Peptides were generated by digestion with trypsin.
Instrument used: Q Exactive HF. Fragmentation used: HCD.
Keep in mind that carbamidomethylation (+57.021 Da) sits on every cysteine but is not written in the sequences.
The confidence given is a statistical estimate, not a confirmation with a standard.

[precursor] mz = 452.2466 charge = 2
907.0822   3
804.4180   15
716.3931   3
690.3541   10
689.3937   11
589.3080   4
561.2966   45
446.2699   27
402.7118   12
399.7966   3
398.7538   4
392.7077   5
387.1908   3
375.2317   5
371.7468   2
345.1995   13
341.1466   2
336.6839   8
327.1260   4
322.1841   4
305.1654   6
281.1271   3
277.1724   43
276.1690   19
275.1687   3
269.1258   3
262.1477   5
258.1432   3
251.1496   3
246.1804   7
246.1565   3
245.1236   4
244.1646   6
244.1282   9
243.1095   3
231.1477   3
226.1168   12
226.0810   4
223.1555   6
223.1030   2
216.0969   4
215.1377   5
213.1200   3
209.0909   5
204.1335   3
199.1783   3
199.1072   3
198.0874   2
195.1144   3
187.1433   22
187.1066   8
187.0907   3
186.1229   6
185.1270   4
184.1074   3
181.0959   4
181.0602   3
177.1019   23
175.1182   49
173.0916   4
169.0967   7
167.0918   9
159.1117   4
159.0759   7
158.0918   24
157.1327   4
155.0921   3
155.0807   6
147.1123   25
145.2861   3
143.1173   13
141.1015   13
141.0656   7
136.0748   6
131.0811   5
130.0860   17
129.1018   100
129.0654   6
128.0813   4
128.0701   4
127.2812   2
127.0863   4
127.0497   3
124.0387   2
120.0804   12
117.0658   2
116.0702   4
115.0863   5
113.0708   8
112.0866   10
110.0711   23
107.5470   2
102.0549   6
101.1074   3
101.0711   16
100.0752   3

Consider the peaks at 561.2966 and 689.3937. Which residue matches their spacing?
A residue mass of 128.0950, that of lysine (K), matches the observed gap of 128.0971.

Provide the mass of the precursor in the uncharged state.
Result 902.479 Da; calc: (m/z − 1.00728) × 2.

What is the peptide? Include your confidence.
VDKDAISR (0.99)

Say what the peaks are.
m/z 175.1182: y1+
m/z 561.2966: y5+
m/z 446.2699: y4+
m/z 158.0918: y1-NH3+
m/z 804.4180: y7+
m/z 345.1995: y6++
m/z 402.7118: y7++
m/z 689.3937: y6+
m/z 112.0866: R-NH3 immonium
m/z 187.1066: a2+
m/z 336.6839: y6-NH3++
m/z 262.1477: y2+
m/z 375.2317: y3+
m/z 245.1236: y2-NH3+
m/z 101.1074: K immonium

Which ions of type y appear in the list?
y1, y2, y3, y4, y5, y6 and y7.

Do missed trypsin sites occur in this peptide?
1 missed, following K3.

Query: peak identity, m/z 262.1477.
m/z 262.1477 is identified as y2+, representing the last 2 residues (SR), charge 1+.

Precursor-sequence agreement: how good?
The calculated m/z is 452.2483, so the error is -3.9 ppm.